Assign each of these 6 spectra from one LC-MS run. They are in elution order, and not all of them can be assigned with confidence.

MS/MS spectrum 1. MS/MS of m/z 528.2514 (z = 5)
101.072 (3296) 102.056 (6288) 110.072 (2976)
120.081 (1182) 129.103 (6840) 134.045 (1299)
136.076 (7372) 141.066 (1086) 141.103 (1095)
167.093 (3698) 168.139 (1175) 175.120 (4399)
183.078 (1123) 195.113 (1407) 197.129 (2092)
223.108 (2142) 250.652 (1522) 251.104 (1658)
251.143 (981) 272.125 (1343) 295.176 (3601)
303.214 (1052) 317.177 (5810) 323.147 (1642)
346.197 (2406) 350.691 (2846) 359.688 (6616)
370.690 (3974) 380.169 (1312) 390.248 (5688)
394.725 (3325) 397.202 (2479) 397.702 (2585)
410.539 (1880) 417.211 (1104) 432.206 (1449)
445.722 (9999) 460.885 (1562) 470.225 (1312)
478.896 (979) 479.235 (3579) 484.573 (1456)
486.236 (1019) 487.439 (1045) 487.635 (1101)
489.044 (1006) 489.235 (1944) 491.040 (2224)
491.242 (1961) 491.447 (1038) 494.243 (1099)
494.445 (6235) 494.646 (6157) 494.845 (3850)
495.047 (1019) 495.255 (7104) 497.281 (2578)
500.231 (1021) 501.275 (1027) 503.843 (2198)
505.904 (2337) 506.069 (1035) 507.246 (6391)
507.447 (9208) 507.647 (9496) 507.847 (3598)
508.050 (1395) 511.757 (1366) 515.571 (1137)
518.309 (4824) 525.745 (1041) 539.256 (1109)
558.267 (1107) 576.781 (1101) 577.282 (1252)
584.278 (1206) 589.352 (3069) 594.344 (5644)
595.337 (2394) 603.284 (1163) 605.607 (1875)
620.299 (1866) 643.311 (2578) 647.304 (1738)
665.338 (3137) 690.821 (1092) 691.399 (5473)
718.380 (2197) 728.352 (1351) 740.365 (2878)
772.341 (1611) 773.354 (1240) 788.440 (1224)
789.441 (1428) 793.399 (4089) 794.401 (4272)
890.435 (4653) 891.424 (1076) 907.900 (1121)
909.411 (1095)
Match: [Carbamidomethyl]-HQGVMVGMGQKDC[Carbamidomethyl]YVGDEAQSKR
Reliability: favoured, 75%
Interpreted peaks:
| m/z | ion |
|---|---|
| 175.120 | y1 +R |
| 303.214 | y2 +K |
| 390.248 | y3 +S |
| 518.309 | y4 +Q |
| 295.176 | y5^2 +A |
| 718.380 | y6 +E |
| 417.211 | y7^2 +D |
| 890.435 | y8 +G |
| 445.722 | y8^2 |
| 495.255 | y9^2 +V |
| 576.781 | y10^2 +Y |
| 323.147 | b2 +[Carbamidomethyl]-HQ |
| 380.169 | b3 +G |
| 479.235 | b4 +V |
| 501.275 | y4-NH3 |
| 250.652 | y4-H2O^2 |
| 251.143 | y4-NH3^2 |
| 350.691 | y6-H2O^2 |
| 167.093 | a1 |
| 272.125 | VGD internal |
| 101.072 | Imm-Q |
| 102.056 | Imm-E |
| 110.072 | Imm-H |
| 136.076 | Imm-Y |
| 577.282 | y10^2+i |

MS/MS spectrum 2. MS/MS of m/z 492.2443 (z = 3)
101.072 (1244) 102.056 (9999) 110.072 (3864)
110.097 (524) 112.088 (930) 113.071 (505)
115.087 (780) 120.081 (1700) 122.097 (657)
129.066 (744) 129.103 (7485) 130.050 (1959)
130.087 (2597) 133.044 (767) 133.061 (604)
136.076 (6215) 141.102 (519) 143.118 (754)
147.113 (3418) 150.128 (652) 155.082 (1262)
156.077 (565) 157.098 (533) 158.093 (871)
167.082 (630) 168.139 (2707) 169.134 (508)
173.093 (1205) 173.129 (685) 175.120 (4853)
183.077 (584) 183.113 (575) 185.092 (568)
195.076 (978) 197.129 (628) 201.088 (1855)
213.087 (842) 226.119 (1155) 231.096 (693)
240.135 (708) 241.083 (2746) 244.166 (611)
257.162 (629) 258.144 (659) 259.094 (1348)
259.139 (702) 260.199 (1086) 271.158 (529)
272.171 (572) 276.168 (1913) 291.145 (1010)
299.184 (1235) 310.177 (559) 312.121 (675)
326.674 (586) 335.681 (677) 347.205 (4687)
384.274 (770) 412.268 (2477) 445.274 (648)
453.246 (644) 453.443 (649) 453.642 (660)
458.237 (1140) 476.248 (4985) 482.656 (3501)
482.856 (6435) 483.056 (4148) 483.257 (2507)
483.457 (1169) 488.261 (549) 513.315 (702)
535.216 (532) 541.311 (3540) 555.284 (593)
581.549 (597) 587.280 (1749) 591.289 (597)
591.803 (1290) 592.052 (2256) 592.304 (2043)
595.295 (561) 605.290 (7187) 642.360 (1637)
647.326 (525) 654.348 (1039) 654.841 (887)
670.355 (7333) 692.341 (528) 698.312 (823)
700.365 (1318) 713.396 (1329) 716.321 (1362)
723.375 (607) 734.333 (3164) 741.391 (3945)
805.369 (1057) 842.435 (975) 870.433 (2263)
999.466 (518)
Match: R[Methyl]QLEEAEEEATR
Reliability: probable, 90%
Modifications: methylation on R1
Molecular formula: C59H99N19O25
Error: +3.5 ppm
Interpreted peaks:
| m/z | ion |
|---|---|
| 175.120 | y1 +R |
| 276.168 | y2 +T |
| 347.205 | y3 +A |
| 476.248 | y4 +E |
| 605.290 | y5 +E |
| 734.333 | y6 +E |
| 805.369 | y7 +A |
| 299.184 | b2 +R[Methyl]Q |
| 412.268 | b3 +L |
| 541.311 | b4 +E |
| 271.158 | b4^2 |
| 670.355 | b5 +E |
| 335.681 | b5^2 |
| 741.391 | b6 +A |
| 870.433 | b7 +E |
| 158.093 | y1-NH3 |
| 259.139 | y2-NH3 |
| 458.237 | y4-H2O |
| 587.280 | y5-H2O |
| 716.321 | y6-H2O |
| 326.674 | b5-H2O^2 |
| 723.375 | b6-H2O |
| 384.274 | a3 |
| 513.315 | a4 |
| 642.360 | a5 |
| 713.396 | a6 |
| 842.435 | a7 |
| 101.072 | Imm-Q |
| 102.056 | Imm-E |
| 112.088 | Imm-R-NH3 |

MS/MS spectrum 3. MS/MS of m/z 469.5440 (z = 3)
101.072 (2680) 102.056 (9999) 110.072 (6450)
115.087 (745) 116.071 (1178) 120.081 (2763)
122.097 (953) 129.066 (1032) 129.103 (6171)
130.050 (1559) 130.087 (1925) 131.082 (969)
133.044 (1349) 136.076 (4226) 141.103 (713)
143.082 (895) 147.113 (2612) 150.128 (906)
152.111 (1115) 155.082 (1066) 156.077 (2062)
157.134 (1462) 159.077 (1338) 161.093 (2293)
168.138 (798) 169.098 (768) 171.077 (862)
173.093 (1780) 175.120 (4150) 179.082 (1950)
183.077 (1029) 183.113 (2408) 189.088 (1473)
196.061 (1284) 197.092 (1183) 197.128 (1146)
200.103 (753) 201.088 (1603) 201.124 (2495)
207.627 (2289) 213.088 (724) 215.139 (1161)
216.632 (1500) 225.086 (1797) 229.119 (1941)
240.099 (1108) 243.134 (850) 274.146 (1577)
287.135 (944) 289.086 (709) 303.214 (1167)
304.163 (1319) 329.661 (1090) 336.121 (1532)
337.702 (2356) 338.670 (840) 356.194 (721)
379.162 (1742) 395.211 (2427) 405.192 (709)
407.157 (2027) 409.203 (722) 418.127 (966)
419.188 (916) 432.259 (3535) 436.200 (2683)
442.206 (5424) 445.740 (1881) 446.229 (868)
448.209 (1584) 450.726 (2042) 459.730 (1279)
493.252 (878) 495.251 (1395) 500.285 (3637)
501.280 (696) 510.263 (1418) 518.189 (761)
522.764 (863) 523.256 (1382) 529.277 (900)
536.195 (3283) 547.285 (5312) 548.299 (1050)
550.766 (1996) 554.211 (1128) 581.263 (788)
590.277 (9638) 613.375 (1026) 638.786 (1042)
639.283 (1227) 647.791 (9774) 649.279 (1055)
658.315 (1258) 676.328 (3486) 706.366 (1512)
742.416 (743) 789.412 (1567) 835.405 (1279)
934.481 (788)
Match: [Formyl]-EMEAELEDERK
Reliability: probable, 85%
Modifications: formylation on the N-terminus
Molecular formula: C56H91N15O25S
Error: +5.0 ppm
Interpreted peaks:
| m/z | ion |
|---|---|
| 147.113 | y1 +K |
| 303.214 | y2 +R |
| 152.111 | y2^2 |
| 432.259 | y3 +E |
| 216.632 | y3^2 |
| 547.285 | y4 +D |
| 274.146 | y4^2 |
| 676.328 | y5 +E |
| 338.670 | y5^2 |
| 789.412 | y6 +L |
| 395.211 | y6^2 |
| 459.730 | y7^2 +E |
| 495.251 | y8^2 +A |
| 289.086 | b2 +[Formyl]-EM |
| 418.127 | b3 +E |
| 129.103 | y1-H2O |
| 130.087 | y1-NH3 |
| 207.627 | y3-H2O^2 |
| 529.277 | y4-H2O |
| 658.315 | y5-H2O |
| 329.661 | y5-H2O^2 |
| 450.726 | y7-H2O^2 |
| 550.766 | y9-H2O^2 |
| 130.050 | a1 |
| 102.056 | Imm-E |

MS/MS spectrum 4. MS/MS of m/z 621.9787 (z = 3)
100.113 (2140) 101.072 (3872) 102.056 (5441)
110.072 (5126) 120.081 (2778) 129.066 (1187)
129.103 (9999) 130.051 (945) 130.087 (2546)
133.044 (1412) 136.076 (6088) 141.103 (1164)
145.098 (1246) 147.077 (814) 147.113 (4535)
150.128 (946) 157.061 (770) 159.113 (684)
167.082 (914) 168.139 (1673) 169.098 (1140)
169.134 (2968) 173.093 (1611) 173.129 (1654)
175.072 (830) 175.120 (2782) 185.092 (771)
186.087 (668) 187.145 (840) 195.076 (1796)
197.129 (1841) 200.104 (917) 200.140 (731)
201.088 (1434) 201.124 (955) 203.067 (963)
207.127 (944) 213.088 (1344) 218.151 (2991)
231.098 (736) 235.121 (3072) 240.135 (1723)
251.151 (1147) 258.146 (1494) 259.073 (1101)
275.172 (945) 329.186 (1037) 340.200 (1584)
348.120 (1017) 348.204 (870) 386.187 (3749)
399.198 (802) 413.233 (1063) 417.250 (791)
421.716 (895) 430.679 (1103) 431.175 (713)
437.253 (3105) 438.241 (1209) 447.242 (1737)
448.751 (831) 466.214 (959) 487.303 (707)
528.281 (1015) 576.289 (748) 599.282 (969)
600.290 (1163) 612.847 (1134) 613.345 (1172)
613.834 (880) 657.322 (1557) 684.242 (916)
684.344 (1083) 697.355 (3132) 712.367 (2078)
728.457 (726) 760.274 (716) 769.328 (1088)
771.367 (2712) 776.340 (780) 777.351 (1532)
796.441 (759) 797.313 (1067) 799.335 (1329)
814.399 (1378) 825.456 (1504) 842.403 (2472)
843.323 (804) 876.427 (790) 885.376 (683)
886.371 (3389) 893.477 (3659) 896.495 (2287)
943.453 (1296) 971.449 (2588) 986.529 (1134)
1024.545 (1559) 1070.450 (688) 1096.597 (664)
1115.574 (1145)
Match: LRED[Methyl]ENAEPVGTTYQK
Reliability: outside chance, 35%
Runners-up: LR[Methyl]EDENAEPVGTTYQK [outside chance, 25%]; LRE[Methyl]DENAEPVGTTYQK [outside chance, 25%]
Positional isomers that this scan does not fully resolve.
Interpreted peaks for the first candidate:
| m/z | ion |
|---|---|
| 147.113 | y1 +K |
| 275.172 | y2 +Q |
| 438.241 | y3 +Y |
| 697.355 | y6 +GTT |
| 893.477 | y8 +PV |
| 447.242 | y8^2 |
| 528.281 | b4 |
| 657.322 | b5 +E |
| 771.367 | b6 +N |
| 386.187 | b6^2 |
| 842.403 | b7 +A |
| 971.449 | b8 +E |
| 129.103 | y1-H2O |
| 130.087 | y1-NH3 |
| 258.146 | y2-NH3 |
| 943.453 | a8 |
| 101.072 | Imm-Q |
| 102.056 | Imm-E |
| 136.076 | Imm-Y |

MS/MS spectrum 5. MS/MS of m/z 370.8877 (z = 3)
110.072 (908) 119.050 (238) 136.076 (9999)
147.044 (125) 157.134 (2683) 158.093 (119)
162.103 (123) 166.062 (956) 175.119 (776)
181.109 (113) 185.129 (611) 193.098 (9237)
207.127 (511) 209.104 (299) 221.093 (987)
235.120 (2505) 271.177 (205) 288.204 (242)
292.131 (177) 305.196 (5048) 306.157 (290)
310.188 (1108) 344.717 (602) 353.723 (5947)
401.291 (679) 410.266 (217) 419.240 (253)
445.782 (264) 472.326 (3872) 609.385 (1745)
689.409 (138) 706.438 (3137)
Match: GYALPHAILR
Reliability: secure, 99%
Modifications: none
Molecular formula: C52H83N15O12
Error: +6.0 ppm
Interpreted peaks:
| m/z | ion |
|---|---|
| 175.119 | y1 +R |
| 288.204 | y2 +L |
| 401.291 | y3 +I |
| 472.326 | y4 +A |
| 609.385 | y5 +H |
| 305.196 | y5^2 |
| 706.438 | y6 +P |
| 353.723 | y6^2 |
| 410.266 | y7^2 +L |
| 445.782 | y8^2 +A |
| 221.093 | b2 +GY |
| 292.131 | b3 +A |
| 158.093 | y1-NH3 |
| 271.177 | y2-NH3 |
| 689.409 | y6-NH3 |
| 193.098 | a2 |
| 157.134 | AL-CO internal |
| 181.109 | HA-CO internal |
| 185.129 | AL internal |
| 207.127 | PH-CO internal |
| 209.104 | HA internal |
| 235.120 | PH internal |
| 306.157 | PHA internal |
| 419.240 | ALPH internal |
| 110.072 | Imm-H |
| 136.076 | Imm-Y |

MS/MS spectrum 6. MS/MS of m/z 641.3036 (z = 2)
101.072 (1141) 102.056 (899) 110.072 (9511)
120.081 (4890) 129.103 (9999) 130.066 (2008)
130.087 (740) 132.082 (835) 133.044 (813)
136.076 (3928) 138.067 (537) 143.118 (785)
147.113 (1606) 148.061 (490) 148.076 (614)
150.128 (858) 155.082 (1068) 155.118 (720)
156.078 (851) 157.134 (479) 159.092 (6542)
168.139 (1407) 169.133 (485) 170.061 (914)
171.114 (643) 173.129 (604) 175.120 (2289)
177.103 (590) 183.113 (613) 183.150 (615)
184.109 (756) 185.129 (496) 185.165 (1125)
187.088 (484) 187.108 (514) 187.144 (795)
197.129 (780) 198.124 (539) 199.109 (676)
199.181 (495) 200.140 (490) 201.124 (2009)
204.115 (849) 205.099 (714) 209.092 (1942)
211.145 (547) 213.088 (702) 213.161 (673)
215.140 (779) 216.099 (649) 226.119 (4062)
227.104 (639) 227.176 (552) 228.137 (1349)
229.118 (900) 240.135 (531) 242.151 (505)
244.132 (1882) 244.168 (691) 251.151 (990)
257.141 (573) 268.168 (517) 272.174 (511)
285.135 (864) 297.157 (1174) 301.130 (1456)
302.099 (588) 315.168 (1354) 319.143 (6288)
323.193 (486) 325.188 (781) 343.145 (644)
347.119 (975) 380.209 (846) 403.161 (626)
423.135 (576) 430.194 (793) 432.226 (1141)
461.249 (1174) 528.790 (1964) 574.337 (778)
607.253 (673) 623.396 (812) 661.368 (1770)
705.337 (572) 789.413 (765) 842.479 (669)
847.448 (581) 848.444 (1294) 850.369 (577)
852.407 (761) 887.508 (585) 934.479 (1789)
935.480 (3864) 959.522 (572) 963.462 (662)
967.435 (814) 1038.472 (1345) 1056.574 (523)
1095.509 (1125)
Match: DKADFC[Carbamidomethyl]IIHY
Reliability: secure, 99%
Modifications: carbamidomethylation on C6
Molecular formula: C58H84N14O17S
Error: +5.2 ppm
Interpreted peaks:
| m/z | ion |
|---|---|
| 319.143 | y2 +HY |
| 432.226 | y3 +I |
| 705.337 | y5 +C[Carbamidomethyl]I |
| 852.407 | y6 +F |
| 967.435 | y7 +D |
| 1038.472 | y8 +A |
| 244.132 | b2 +DK |
| 315.168 | b3 +A |
| 430.194 | b4 +D |
| 850.369 | b7 +FC[Carbamidomethyl]I |
| 963.462 | b8 +I |
| 301.130 | y2-H2O |
| 226.119 | b2-H2O |
| 227.104 | b2-NH3 |
| 297.157 | b3-H2O |
| 423.135 | DFC[Carbamidomethyl] internal |
| 110.072 | Imm-H |
| 120.081 | Imm-F |
| 133.044 | Imm-C(cam) |
| 136.076 | Imm-Y |

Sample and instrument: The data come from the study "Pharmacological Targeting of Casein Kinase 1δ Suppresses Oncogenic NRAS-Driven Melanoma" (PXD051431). In terms of species, the sample is from Homo sapiens. The study asks how oncogenic NRAS Q61 mutants are stabilised in melanoma and identifies CK1δ and the deubiquitinase USP46 as regulators. Tandem affinity purification coupled to mass spectrometry was used to find interactors of FLAG-S-tagged NRAS Q61R and USP46, compared with an empty vector control, in melanoma cells. Recorded for this sample: strain: SK-MEL-103; material: cells; treatment: bait: FLAG-S-NRAS Q61R; extract: tandem affinity purification (anti-FLAG then S-protein). Proteins were subjected to digestion with trypsin. Fragment spectra were generated by HCD and measured on Q Exactive.